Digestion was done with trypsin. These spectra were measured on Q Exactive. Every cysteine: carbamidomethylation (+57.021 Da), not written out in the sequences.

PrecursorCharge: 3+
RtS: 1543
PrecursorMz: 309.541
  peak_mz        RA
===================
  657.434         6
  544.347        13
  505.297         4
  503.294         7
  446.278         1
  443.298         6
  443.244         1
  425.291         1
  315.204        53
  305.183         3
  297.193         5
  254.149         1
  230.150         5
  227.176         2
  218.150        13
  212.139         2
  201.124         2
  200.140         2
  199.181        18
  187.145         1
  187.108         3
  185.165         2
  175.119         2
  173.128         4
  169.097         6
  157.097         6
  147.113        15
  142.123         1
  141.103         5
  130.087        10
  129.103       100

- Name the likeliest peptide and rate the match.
  GVLLTKPAK, secure, 99%

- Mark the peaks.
  a2 at 129.103 | y1-NH3 at 130.087 | int PA-CO at 141.103 | y1 at 147.113 | b2 at 157.097 | int PA at 169.097 | int LL-CO at 199.181 | y2-H2O at 200.140 | y2-NH3 at 201.124 | int TK-H2O at 212.139 | y2 at 218.150 | int LL at 227.176 | int TK at 230.150 | y3-H2O at 297.193 | y3 at 315.204 | y4-H2O at 425.291 | y4 at 443.298 | y5 at 544.347 | y6 at 657.434